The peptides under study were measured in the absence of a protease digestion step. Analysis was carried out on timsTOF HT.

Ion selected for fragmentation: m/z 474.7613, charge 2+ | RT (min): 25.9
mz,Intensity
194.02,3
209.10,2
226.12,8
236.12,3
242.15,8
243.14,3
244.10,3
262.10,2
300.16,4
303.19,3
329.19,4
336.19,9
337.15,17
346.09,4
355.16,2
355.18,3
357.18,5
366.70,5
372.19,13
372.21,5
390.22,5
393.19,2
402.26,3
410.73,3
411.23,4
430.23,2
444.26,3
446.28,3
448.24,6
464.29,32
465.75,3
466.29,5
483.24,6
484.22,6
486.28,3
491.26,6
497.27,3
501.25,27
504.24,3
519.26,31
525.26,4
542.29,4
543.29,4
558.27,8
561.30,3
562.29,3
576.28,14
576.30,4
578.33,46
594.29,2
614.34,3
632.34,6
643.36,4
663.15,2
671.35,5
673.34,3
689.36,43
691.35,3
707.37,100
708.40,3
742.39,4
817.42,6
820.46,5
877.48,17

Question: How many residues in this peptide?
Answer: 9 residues.

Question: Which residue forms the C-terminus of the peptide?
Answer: Leucine or isoleucine, L/I.

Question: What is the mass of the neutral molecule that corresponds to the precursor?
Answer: 947.508 Da, i.e. (m/z − 1.00728) × 2.

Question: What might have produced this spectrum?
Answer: AGIENKFGL
ID confidence: near certain

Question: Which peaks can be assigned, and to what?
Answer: y(3) = 336.19, y(4) = 464.29, y(5) = 578.33, y(6) = 707.37, y(7) = 820.46, y(7)^2 = 410.73, y(8) = 877.48, b(3) = 242.15, b(8) = 817.42, y(4)-18 = 446.28, y(5)-17 = 561.30, y(6)-18 = 689.36, y(8)-18^2 = 430.23, b(7)-18 = 742.39, b(7)-17^2 = 372.19, precursor-18^2 = 465.75, internal NK = 243.14, internal IEN = 357.18, internal ENKF = 519.26